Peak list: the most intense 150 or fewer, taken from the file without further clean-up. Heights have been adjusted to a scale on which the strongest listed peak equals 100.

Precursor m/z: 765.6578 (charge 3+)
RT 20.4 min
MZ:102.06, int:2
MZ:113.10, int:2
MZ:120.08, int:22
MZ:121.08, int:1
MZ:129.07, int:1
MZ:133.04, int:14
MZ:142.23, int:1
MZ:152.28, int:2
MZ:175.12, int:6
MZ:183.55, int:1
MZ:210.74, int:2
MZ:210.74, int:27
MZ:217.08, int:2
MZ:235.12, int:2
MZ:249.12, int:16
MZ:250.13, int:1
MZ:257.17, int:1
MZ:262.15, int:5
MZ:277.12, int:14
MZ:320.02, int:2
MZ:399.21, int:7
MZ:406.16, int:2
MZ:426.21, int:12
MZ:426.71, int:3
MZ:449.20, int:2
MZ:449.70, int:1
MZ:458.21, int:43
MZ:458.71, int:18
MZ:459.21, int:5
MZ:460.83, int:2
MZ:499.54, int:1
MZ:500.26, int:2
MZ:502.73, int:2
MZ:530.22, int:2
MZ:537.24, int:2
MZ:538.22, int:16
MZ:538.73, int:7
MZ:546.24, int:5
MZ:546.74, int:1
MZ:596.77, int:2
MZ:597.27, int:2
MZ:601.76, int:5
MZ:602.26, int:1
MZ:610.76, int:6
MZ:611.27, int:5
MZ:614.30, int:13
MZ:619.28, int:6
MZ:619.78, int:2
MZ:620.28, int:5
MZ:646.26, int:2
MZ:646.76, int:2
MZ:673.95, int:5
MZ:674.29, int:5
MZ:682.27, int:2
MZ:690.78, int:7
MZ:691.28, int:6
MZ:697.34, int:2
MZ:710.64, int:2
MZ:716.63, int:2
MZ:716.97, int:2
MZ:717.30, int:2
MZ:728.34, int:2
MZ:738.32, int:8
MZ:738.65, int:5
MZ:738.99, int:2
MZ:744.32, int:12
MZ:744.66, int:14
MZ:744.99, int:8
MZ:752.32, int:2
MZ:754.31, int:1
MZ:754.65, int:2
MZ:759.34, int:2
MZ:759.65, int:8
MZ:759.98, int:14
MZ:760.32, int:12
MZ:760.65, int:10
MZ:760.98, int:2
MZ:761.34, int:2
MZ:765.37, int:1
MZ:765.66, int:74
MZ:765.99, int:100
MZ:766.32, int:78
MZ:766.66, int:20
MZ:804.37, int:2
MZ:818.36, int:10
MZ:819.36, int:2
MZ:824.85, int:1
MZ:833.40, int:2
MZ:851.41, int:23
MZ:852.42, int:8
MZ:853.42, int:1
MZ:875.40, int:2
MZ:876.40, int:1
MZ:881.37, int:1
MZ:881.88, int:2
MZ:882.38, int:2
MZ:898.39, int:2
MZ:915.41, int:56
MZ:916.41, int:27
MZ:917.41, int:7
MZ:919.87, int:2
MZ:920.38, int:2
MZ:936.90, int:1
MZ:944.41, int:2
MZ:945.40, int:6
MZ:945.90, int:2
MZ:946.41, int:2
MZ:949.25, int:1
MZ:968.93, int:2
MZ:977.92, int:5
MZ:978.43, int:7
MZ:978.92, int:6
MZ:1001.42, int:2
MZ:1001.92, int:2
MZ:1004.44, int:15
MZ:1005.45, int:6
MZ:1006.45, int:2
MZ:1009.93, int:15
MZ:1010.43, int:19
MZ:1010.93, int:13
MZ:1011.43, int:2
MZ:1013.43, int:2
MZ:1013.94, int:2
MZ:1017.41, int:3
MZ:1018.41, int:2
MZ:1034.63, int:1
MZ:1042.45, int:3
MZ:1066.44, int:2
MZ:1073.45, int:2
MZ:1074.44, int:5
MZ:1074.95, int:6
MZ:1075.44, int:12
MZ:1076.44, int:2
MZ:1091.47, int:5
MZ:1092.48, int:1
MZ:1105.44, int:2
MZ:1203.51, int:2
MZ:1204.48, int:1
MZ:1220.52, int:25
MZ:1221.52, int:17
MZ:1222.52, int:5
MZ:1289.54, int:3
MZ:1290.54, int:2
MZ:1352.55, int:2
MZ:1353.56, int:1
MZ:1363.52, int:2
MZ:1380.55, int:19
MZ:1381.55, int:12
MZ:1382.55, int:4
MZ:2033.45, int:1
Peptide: FEEQNRAESEC(+57.02)PGM(+15.99)NTHSR
Match probability: 0.99
Alternatives: nothing close
Modified residues: carbamidomethylation on C11 and oxidation on M14; Formula: C90H139N31O36S2; Theoretical neutral mass: 2293.9440 Da; Explained intensity: 88%; Observed mass: 2293.952 Da
Labelled peaks: 102.06 = imm(E), 120.08 = imm(F), 121.08 = imm(F) 13C, 133.04 = imm(C(cam)), 175.12 = y1+, 217.08 = internal ES, 249.12 = a2+, 250.13 = a2+ 13C, 262.15 = y2+, 277.12 = b2+, 399.21 = y3+, 406.16 = b3+, 426.21 = y8-CH4SO++, 426.71 = y8-CH4SO++ 13C, 449.20 = y8-H2O++, 449.70 = y8-NH3++, 458.21 = y8++, 458.71 = y8++ 13C, 459.21 = y8++ 13C2, 500.26 = y4+, 502.73 = b8++, 537.24 = b9-H2O++, 538.22 = y9++, 538.73 = y9++ 13C, 546.24 = b9++, 546.74 = b9++ 13C, 601.76 = b10-H2O++, 602.26 = b10-H2O++ 13C, 610.76 = b10++, 611.27 = b10++ 13C, 614.30 = y5+, 646.26 = y11++, 646.76 = y11++ 13C, 682.27 = b11-NH3++, 690.78 = b11++, 691.28 = b11++ 13C, 697.34 = y6-CH4SO+, 716.63 = y18+++, 716.97 = y18+++ 13C, 717.30 = y18+++ 13C2, 744.32 = precursor-CH4SO+++, 744.66 = precursor-CH4SO+++ 13C, 744.99 = precursor-CH4SO+++ 13C2, 759.65 = precursor-H2O+++, 759.98 = precursor-NH3+++, 760.32 = precursor-NH3+++ 13C, 760.65 = precursor-NH3+++ 13C2, 760.98 = precursor-NH3+++ 13C3, 761.34 = y6+, 765.66 = precursor+++, 765.99 = precursor+++ 13C, 766.32 = precursor+++ 13C2, 766.66 = precursor+++ 13C3, 804.37 = b6+, 818.36 = y7+, 819.36 = y7+ 13C, 851.41 = y8-CH4SO+, 852.42 = y8-CH4SO+ 13C, 853.42 = y8-CH4SO+ 13C2, 875.40 = b7+, 876.40 = b7+ 13C, 881.37 = y15++, 881.88 = y15++ 13C, 882.38 = y15++ 13C2, 898.39 = y8-NH3+, 915.41 = y8+, 916.41 = y8+ 13C, 917.41 = y8+ 13C2, 936.90 = y16-NH3++, 945.40 = y16++, 945.90 = y16++ 13C, 946.41 = y16++ 13C2, 977.92 = y17-CH4SO++, 978.43 = y17-CH4SO++ 13C, 978.92 = y17-CH4SO++ 13C2, 1001.42 = y17-NH3++, 1001.92 = y17-NH3++ 13C, 1004.44 = b8+, 1005.45 = b8+ 13C, 1006.45 = b8+ 13C2, 1009.93 = y17++, 1010.43 = y17++ 13C, 1010.93 = y17++ 13C2, 1011.43 = y17++ 13C3, 1017.41 = b17++, 1042.45 = y18-CH4SO++, 1074.44 = y18++, 1074.95 = y18++ 13C, 1075.44 = y9+, 1076.44 = y9+ 13C, 1091.47 = b9+, 1092.48 = b9+ 13C, 1204.48 = y10+, 1220.52 = b10+, 1221.52 = b10+ 13C, 1222.52 = b10+ 13C2, 1352.55 = a11+, 1353.56 = a11+ 13C, 1363.52 = b11-NH3+, 1380.55 = b11+, 1381.55 = b11+ 13C, 1382.55 = b11+ 13C2

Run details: Organism: Homo sapiens. The sample: strain: U2OS; material: cells; method: Q Exactive HF; fraction: F1. Proteins were digested with trypsin. These are HCD spectra.